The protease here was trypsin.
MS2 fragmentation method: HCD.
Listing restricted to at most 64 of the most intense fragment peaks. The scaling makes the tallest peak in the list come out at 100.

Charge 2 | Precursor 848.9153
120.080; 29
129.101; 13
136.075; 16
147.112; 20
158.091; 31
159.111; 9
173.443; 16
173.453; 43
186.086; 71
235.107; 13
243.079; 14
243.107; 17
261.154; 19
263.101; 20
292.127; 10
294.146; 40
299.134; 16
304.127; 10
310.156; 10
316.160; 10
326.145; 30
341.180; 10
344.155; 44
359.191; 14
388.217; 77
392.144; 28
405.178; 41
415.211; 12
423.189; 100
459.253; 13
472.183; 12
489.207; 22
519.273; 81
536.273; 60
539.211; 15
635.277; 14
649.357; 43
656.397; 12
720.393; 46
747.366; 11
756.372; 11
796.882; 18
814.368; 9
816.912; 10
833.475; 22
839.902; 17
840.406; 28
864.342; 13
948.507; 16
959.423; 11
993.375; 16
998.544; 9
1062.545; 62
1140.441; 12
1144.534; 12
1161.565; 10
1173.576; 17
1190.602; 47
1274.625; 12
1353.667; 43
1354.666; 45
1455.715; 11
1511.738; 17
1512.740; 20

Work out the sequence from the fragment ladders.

Since the precursor at m/z 848.9153 has charge 2+, its neutral mass is 1695.816 Da.

The y-ion series, read from the C-terminus, with a start of 19.018 (water plus a proton):
y1 147.112: +128.094 = K
y2 294.146: +147.034 = M(+15.99)
y3 423.189: +129.043 = E
y4 536.273: +113.084 = L/I
y5 649.357: +113.084 = L/I
y6 720.393: +71.036 = A
y7 833.475: +113.082 = L/I
y8 948.507: +115.032 = D
y9 1062.545: +114.038 = N
y10 1190.602: +128.057 = Q
y11 1353.667: +163.065 = Y
y13 1511.738: +158.071 = a gap (could be A + S, or G + T, in either order)
Step from the last y ion to MH+: 185.09 = a gap (could be A + N, or G + Q, in either order)

Start at 1.007 (a proton) and follow the b series from the N-terminus:
b2 186.086: +185.079 = a gap (could be A + N, or G + Q, in either order)
b3 243.107: +57.021 = G
b4 344.155: +101.048 = T
b6 635.277: +291.122 = a gap (could be Q + Y, in either order)
b8 864.342: +229.065 = a gap (could be D + N, in either order)
b ion 1274.625: +410.283 = an open gap
The last b ion falls 404.19 short of MH+ minus water, which corresponds to an open gap

Partial sequence: <gap 185.079>GTYQNDLALLEM[+15.9949]K. L stands for leucine or isoleucine, which have the same mass.

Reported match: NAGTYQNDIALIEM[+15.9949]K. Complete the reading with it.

- NA: calculated 185.080, observed 185.079
Whole peptide: calculated 1695.814 Da, measured 1695.816.

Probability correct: 99%
Peaks accounted for:
y1-H2O 129.101
imm(Y) 136.075
y1 147.112
a2 158.091
b2 186.086
b3 243.107
internal YQ 292.127
y2 294.146
a4 316.160
b4-H2O 326.145
b4 344.155
y3-CH4SO 359.191
y3-H2O 405.178
y3 423.189
b5-H2O 489.207
y4 536.273
b6 635.277
y5 649.357
y6-CH4SO 656.397
y6 720.393
y13-H2O++ 747.366
y13++ 756.372
precursor-CH4SO++ 816.912
y7 833.475
precursor-H2O++ 839.902
precursor-NH3++ 840.406
b8 864.342
y8 948.507
b9-H2O 959.423
y9-CH4SO 998.544
y9 1062.545
b11-NH3 1144.534
y10-NH3 1173.576
y10 1190.602
b12 1274.625
y11 1353.667
y11 M+1 1354.666
y13 1511.738
y13 M+1 1512.740